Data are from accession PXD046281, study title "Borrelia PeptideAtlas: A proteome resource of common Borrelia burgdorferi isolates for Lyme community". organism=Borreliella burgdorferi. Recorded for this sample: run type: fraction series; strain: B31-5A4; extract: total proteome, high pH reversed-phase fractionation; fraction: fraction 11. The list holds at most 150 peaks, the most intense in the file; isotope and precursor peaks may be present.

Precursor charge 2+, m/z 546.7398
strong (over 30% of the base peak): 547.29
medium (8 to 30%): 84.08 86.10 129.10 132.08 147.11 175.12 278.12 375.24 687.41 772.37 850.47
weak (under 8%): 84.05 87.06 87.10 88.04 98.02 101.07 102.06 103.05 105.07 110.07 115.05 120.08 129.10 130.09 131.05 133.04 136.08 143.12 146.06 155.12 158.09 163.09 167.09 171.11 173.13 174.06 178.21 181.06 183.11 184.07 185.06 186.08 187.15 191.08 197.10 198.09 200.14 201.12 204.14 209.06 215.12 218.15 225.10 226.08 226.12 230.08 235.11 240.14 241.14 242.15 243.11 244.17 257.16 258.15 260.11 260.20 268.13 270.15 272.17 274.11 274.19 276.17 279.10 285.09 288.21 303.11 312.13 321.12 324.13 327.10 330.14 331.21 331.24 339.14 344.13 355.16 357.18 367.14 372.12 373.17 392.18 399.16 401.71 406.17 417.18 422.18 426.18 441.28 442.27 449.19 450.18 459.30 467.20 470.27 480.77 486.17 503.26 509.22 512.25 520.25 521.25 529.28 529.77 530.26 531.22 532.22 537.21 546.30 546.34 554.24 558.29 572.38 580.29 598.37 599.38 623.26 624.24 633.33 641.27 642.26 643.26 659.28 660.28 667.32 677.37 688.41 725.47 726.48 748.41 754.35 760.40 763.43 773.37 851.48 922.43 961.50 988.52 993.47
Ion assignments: nothing assigned
Peptide matches: not identified